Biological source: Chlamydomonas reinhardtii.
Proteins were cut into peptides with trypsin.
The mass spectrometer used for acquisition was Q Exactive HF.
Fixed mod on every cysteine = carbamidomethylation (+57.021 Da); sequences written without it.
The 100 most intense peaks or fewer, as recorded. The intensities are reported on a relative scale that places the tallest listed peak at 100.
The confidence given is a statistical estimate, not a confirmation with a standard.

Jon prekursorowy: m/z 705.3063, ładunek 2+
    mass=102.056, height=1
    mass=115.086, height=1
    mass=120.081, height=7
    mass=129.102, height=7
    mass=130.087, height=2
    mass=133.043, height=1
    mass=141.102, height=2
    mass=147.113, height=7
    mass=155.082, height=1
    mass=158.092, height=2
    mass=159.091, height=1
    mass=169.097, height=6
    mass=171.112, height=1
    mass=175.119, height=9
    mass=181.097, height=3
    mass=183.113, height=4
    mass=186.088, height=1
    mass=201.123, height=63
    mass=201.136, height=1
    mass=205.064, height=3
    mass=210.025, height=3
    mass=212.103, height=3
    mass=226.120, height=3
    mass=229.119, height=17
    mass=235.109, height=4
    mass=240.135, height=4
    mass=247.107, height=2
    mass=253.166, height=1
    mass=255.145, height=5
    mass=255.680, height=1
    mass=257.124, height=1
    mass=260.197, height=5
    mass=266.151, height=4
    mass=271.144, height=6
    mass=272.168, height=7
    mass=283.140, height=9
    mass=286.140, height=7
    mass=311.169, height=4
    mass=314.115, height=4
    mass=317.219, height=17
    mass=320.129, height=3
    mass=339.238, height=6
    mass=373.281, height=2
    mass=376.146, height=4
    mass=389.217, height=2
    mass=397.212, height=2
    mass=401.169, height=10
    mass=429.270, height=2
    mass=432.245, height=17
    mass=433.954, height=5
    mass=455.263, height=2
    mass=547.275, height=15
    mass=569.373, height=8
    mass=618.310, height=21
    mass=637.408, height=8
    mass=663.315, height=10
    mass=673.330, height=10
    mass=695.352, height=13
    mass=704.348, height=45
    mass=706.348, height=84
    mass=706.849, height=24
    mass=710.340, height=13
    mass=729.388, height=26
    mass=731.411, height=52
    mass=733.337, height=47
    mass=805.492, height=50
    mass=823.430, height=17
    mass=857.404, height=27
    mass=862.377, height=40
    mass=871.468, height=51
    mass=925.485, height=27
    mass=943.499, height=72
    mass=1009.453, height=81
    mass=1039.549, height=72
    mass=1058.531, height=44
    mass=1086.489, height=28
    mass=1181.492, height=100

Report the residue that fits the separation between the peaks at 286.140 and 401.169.
The distance between the peaks is 115.029, which fits the residue mass of aspartate (D), 115.027.

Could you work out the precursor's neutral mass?
Result 1408.598 Da; calc: (m/z − 1.00728) × 2.

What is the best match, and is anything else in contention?
DLGDFEDADDGLK, secure, 99%

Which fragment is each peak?
1181.492 = y11, 1009.453 = y9, 201.123 = a2, 733.337 = y7, 862.377 = y8, 618.310 = y6, 432.245 = y4, 317.219 = y3, 229.119 = b2, 547.275 = y5, 401.169 = b4, 120.081 = imm F, 286.140 = b3, 129.102 = y1-18, 147.113 = y1, 260.197 = y2, 130.087 = y1-17, 171.112 = int LG, 102.056 = imm E
Further peaks fit a co-eluting peptide: GAAPLKVPAPPAPAAAEASGIPR, charge 3, m/z 703.73; its peaks: 175.119 = y1, 637.408 = b7, 729.388 = y7, 805.492 = b9, 871.468 = y9, 1039.549 = y11